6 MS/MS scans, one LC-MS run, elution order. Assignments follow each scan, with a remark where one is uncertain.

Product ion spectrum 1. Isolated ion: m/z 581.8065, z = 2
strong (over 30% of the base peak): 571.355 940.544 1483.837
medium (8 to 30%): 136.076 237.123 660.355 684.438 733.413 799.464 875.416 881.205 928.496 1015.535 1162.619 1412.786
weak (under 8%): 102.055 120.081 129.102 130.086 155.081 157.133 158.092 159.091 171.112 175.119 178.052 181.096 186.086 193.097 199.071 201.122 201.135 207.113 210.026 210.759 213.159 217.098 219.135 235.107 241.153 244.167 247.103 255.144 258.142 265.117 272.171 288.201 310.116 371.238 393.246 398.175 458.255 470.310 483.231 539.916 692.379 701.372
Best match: FSEDITVVPR
Confidence in the match: very strong
Mods: none
Molecular formula: C52H83N13O17
Monoisotopic mass: 1161.6030 Da
Bonds covered: 9 of 9
Marked peaks:
175.12,y1
272.17,y2
371.24,y3
470.31,y4
571.36,y5
684.44,y6
799.46,y7
928.50,y8
1015.54,y9
235.11,b2
158.09,y1-NH3
255.14,y2-NH3
217.10,b2-H2O
207.11,a2
102.06,Imm-E
120.08,Imm-F

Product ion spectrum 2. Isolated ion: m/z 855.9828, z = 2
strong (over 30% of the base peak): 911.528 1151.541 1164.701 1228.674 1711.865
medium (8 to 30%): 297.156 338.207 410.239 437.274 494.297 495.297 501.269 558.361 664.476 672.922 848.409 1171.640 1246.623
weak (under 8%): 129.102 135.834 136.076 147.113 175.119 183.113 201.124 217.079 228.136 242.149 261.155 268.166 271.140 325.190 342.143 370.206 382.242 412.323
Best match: LAGAAVGM(ox)LPAGQAGLAVK
Confidence in the match: strong
Mods: oxidation on M8
Molecular formula: C75H131N21O22S
Monoisotopic mass: 1709.9498 Da
Bonds covered: 6 of 18
Marked peaks:
147.11,y1
558.36,y6
911.53,y10
1171.64,y12
1228.67,y13
242.15,b3
129.10,y1-H2O
228.14,internal AVG
271.14,internal AGAA
370.21,internal QAGL

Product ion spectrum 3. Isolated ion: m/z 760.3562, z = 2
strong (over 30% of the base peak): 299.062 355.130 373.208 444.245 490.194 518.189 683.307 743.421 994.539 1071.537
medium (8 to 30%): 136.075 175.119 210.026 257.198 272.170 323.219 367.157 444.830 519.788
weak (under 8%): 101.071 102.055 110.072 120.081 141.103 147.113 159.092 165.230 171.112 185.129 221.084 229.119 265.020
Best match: (pyro)-QADGYQMSLVAPEK
Confidence in the match: strong
Mods: cyclisation to pyroglutamate on the N-terminus
Molecular formula: C66H102N16O23S
Monoisotopic mass: 1518.7024 Da
Bonds covered: 6 of 13
Marked peaks:
147.11,y1
373.21,y3
444.25,y4
743.42,y7
355.13,b4
518.19,b5
490.19,a5
101.07,Imm-Q
102.06,Imm-E
136.08,Imm-Y

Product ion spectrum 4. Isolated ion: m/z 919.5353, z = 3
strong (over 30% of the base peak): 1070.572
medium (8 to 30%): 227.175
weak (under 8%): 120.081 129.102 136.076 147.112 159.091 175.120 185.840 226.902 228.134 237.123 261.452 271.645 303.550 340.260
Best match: IILIKAVIFLTFWQSIAISMFSSK
Confidence in the match: weak
Marked peaks:
147.11,y1
1070.57,y10
227.18,b2
340.26,b3
129.10,y1-H2O
120.08,Imm-F
159.09,Imm-W

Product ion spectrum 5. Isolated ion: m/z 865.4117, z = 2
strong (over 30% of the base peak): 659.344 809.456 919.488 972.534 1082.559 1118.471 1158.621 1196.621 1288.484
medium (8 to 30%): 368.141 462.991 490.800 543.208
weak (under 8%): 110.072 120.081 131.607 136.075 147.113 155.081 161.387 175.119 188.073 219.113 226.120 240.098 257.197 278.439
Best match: AFDAENYFIQENLR
Confidence in the match: strong
Mods: none
Molecular formula: C78H112N20O25
Monoisotopic mass: 1728.8107 Da
Bonds covered: 5 of 13
Marked peaks:
175.12,y1
659.34,y5
919.49,y7
1082.56,y8
219.11,b2
120.08,Imm-F
136.08,Imm-Y

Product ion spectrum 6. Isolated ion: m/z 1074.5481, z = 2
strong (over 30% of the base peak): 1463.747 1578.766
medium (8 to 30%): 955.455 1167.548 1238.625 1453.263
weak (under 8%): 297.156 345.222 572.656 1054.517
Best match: ALGNTLDPQALVSTYGSDAVR
Confidence in the match: strong
Mods: none
Molecular formula: C92H150N26O33
Monoisotopic mass: 2147.0859 Da
Bonds covered: 6 of 20
Marked peaks:
345.22,y3
955.46,y9
1054.52,y10
1238.63,y12
1463.75,y14
1578.77,y15
297.16,internal PQA

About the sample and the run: Species sampled: Chlamydomonas reinhardtii. Cells disrupted with glass beads; membrane-enriched pellet solubilized in SDS/Laemmli, stacked in NuPAGE gel, in-gel trypsin digestion; nanoLC-MS/MS on a C18 column with 120-min gradient, Q Exactive HF, label-free. Conditions of this sample: material: cells, membrane-enriched pellet; treatment: UV-B; time: 16 h; medium: High Salt Medium. Digestion enzyme: trypsin. Analysis was carried out on Q Exactive HF.